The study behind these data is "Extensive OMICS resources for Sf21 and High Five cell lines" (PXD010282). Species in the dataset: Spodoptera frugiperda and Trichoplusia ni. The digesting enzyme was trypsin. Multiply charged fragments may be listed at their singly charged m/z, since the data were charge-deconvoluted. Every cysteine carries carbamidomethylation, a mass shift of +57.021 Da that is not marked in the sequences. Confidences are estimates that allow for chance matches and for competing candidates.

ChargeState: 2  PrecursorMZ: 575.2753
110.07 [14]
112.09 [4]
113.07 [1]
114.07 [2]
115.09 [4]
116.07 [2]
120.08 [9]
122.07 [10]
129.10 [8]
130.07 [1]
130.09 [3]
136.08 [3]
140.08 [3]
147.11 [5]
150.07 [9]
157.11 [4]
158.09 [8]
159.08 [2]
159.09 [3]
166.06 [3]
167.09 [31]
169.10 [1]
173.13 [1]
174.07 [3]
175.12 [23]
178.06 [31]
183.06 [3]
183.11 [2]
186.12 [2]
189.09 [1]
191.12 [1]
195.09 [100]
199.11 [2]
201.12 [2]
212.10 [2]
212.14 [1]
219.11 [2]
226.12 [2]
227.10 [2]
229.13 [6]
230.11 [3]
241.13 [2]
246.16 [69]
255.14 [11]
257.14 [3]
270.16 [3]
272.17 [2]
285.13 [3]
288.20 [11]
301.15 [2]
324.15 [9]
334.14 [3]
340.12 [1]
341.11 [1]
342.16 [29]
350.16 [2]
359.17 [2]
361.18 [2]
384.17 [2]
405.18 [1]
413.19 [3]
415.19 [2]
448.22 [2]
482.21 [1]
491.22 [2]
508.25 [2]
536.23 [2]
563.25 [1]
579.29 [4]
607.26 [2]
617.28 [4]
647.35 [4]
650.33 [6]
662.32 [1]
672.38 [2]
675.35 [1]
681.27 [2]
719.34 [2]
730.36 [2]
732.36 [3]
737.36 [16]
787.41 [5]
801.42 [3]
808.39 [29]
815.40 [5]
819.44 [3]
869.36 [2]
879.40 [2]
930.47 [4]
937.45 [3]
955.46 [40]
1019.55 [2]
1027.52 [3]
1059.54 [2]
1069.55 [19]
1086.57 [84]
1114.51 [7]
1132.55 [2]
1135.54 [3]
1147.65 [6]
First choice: GHFASAAFDAR, 99%
Modified residues: none | Formula: C51H72N16O15 | Calculated mass: 1148.5363 Da | Backbone bonds with an ion: 9 of 10 | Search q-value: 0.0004 | Order not shown by the fragments: G1-H2
Fragment matches: 175.12: y1, 246.16: y2, 361.18: y3, 508.25: y4, 579.29: y5, 650.33: y6, 737.36: y7, 808.39: y8, 955.46: y9, 195.09: b2, 342.16: b3, 413.19: b4, 157.11: y1-18, 158.09: y1-17, 229.13: y2-17, 491.22: y4-17, 719.34: y7-18, 937.45: y9-18, 324.15: b3-18, 482.21: b5-18, 167.09: a2, 159.08: int(AS), 191.12: int(FA-28), 212.10: int(ASA-18), 219.11: int(FA), 230.11: int(ASA), 257.14: int(HF-28), 285.13: int(HF), 301.15: int(ASAA), 334.14: int(AFD), 405.18: int(AAFD), 110.07: immonium H, 112.09: immonium R-17, 120.08: immonium F